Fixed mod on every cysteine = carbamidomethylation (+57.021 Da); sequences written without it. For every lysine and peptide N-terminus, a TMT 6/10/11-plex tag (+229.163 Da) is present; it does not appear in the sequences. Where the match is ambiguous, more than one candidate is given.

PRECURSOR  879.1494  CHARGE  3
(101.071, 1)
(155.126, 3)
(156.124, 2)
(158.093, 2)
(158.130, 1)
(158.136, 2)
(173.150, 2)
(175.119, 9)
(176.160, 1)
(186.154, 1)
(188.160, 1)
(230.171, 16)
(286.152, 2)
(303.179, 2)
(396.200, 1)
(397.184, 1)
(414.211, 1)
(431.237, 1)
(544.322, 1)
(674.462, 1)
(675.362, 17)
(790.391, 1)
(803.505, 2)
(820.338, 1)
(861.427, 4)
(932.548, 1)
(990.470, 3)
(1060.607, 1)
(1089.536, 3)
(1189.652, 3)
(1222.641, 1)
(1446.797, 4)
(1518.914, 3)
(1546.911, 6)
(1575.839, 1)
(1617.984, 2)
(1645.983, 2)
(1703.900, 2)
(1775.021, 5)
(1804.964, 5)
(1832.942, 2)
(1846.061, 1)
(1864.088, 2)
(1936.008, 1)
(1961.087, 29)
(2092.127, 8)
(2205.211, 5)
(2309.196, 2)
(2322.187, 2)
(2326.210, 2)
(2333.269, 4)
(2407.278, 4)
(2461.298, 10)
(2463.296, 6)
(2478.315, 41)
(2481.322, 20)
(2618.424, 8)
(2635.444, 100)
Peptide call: SKEEQEKVEADMIQQR (secure)
Modified residues: only the fixed ones | Molecular formula: C103[13C]12H194N27[15N]3O37S | Theoretical neutral mass: 2634.4256 Da | Bond coverage: 14 of 15 | Protein match: Small ribosomal subunit protein uS5m (MRPS5, P82675) | Position in protein: 161-176 | Species: Homo sapiens | Observed mass: 2634.426 Da
Assignments:
175.119  y1
303.179  y2
431.237  y3
544.322  y4
675.362  y5
790.391  y6
861.427  y7
990.470  y8
1089.536  y9
1446.797  y10
1575.839  y11
1703.900  y12
1832.942  y13
674.462  b2
803.505  b3
932.548  b4
1060.607  b5
1189.652  b6
1546.911  b7
1645.983  b8
1775.021  b9
1846.061  b10
1961.087  b11
2092.127  b12
2205.211  b13
2333.269  b14
158.093  y1-NH3
286.152  y2-NH3
414.211  y3-NH3
1518.914  a7
1617.984  a8
2635.444  precursor
101.071  Q immonium
230.171  cleaved tag

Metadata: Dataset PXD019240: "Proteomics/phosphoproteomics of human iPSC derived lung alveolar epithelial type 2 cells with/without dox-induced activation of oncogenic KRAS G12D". The material is from Homo sapiens. Digestion enzyme: trypsin. Spectrometer: Q Exactive HF-X. The software merged each recognised isotope cluster into one peak at charge 1.